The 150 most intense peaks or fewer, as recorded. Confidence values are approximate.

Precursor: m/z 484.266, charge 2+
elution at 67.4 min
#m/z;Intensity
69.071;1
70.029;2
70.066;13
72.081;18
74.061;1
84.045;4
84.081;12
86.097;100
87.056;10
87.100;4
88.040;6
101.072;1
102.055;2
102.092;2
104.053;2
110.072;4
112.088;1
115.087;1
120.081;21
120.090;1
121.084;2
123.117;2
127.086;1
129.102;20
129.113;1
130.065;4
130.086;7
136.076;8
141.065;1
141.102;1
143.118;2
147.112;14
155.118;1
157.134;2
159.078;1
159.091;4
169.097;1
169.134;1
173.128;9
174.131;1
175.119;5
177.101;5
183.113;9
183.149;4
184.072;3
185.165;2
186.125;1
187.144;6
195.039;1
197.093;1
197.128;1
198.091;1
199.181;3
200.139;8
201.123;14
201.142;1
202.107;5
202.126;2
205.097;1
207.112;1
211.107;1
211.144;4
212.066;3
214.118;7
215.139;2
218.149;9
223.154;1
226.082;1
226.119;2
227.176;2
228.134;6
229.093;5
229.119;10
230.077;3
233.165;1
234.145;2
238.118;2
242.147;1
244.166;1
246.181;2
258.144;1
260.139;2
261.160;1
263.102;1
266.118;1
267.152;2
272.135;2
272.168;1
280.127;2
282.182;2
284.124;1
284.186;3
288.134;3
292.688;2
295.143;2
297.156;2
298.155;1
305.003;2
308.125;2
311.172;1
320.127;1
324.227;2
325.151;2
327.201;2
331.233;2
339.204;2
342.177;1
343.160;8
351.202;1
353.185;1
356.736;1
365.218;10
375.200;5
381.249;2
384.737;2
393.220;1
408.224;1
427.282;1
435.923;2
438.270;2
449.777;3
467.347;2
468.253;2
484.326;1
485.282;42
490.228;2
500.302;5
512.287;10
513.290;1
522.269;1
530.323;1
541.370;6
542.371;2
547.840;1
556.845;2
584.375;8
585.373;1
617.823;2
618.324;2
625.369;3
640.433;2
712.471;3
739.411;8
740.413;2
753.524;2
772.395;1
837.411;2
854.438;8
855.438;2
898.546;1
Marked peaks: 147.11 [y1], 218.15 [y2], 365.22 [y3], 512.29 [y4], 625.37 [y5], 739.41 [y6], 854.44 [y7], 229.12 [b2], 343.16 [b3], 129.10 [y1-18], 130.09 [y1-17], 200.14 [y2-18], 837.41 [y7-17], 211.11 [b2-18], 325.15 [b3-18], 201.12 [a2], 228.13 [NI internal], 230.08 [DN internal], 233.17 [IF-28 internal], 261.16 [IF internal], 295.14 [FF internal], 375.20 [NIF internal], 408.22 [IFF internal], 490.23 [DNIF internal], 522.27 [NIFF internal], 84.08 [immonium K-17], 86.10 [immonium L/I], 87.06 [immonium N], 88.04 [immonium D], 120.08 [immonium F], 87.10 [immonium L/I 13C], 121.08 [immonium F 13C], 201.14 [y2-18 13C], 202.13 [a2 13C], 513.29 [y4 13C], 740.41 [y6 13C], 855.44 [y7 13C]
Top candidate: LDNIFFAK
Confidence in the match: very high, 99%
Runners-up: -
Modified residues: none
Intensity explained: 50%
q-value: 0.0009
Observed mass: 966.517 Da

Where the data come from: Enzymatic digestion was performed using trypsin. Instrument: Q Exactive HF-X (fragmentation by HCD).